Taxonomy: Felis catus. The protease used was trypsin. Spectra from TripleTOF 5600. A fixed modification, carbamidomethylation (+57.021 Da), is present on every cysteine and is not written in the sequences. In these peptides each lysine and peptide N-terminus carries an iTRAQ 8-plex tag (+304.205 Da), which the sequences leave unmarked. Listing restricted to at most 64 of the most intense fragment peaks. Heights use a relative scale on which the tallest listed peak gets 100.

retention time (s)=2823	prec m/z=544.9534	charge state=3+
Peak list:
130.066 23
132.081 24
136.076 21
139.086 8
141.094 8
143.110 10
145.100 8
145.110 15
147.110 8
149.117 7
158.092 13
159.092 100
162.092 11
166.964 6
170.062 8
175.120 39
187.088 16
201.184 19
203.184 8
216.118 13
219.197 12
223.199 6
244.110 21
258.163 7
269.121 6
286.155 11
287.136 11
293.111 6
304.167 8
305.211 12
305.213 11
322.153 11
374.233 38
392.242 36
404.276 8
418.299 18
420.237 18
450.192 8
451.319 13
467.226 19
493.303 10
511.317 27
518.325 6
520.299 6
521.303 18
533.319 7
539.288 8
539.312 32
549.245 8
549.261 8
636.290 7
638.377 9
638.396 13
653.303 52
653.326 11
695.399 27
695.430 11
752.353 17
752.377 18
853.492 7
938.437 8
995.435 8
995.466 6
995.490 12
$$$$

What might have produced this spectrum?
SFVGWVWYER
P(correct): 0.99

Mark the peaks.
136.076	immonium Y
158.092	y1-NH3+
159.092	immonium W
175.120	y1+
286.155	y2-H2O+
287.136	y2-NH3+
293.111	int YE
304.167	y2+
305.211	tag ion
392.242	b1+
450.192	y3-NH3+
467.226	y3+
511.317	a2+
521.303	b2-H2O+
539.288	precursor-NH3+++
539.312	b2+
636.290	y4-NH3+
638.377	b3+
653.303	y4+
695.399	b4+
752.377	y5+
938.437	y6+
995.466	y7+

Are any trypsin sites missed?
The peptide contains none.